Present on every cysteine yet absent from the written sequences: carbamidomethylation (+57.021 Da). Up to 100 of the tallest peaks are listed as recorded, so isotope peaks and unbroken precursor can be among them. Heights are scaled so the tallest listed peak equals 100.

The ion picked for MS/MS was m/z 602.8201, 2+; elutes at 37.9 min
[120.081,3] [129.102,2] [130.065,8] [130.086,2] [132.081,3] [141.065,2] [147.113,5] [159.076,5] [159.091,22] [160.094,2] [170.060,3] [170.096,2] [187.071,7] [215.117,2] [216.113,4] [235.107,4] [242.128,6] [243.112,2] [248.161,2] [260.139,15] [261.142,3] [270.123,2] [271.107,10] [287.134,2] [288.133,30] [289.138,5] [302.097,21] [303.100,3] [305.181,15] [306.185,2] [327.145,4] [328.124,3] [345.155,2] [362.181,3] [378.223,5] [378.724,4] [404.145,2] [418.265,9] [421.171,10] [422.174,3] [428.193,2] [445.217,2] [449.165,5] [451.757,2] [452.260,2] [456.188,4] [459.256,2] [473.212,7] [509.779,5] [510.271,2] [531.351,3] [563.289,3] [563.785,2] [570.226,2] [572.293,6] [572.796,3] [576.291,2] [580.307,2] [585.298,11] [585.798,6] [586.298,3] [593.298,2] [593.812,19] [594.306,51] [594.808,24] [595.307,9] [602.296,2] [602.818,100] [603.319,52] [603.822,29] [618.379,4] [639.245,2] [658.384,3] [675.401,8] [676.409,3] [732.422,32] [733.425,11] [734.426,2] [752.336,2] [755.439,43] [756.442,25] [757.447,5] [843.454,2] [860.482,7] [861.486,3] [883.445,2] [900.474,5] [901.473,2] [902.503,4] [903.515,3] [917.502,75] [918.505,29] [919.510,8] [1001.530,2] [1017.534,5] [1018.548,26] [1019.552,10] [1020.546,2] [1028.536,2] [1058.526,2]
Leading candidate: WTGQGGSILGTK [almost certain]
Modified residues: none; Calculated mass: 1203.6248 Da; Intensity explained: 72%; Bonds covered: 11 of 11; Source protein: ATP-dependent 6-phosphofructokinase, platelet type (PFKP, Q01813); Protein positions: 469-480; Precursor neutral mass: 1203.626 Da
Peak labels:
y1: 147.113
y2: 248.161
y3: 305.181
y4: 418.265
y5: 531.351
y6: 618.379
y7: 675.401
y8: 732.422
y9: 860.482
y10: 917.502
y10^2+: 459.256
y11: 1018.548
y11^2+: 509.779
b2: 288.133
b3: 345.155
b4: 473.212
b11: 1058.526
y1-18: 129.102
y1-17: 130.086
y9-17: 843.454
y10-17: 900.474
y11-17: 1001.530
b2-18: 270.123
b3-18: 327.145
b4-17: 456.188
b6-17: 570.226
a2: 260.139
a4: 445.217
prec-18^2+: 593.812
prec-17^2+: 594.306
prec^2+: 602.818
int TG-18: 141.065
int TG: 159.076
int TGQ: 287.134
imm W: 159.091
imm W iso1: 160.094
a2 iso1: 261.142
b2 iso1: 289.138
y3 iso1: 306.185
prec-17^2+ iso1: 594.808
prec-17^2+ iso2: 595.307
prec^2+ iso1: 603.319
prec^2+ iso2: 603.822
y7 iso1: 676.409
y8 iso1: 733.425
y8 iso2: 734.426
y9 iso1: 861.486
y10-17 iso1: 901.473
y10 iso1: 918.505
y10 iso2: 919.510
y11 iso1: 1019.552

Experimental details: The sample analysed here came from Homo sapiens. Fragment ions were generated by HCD.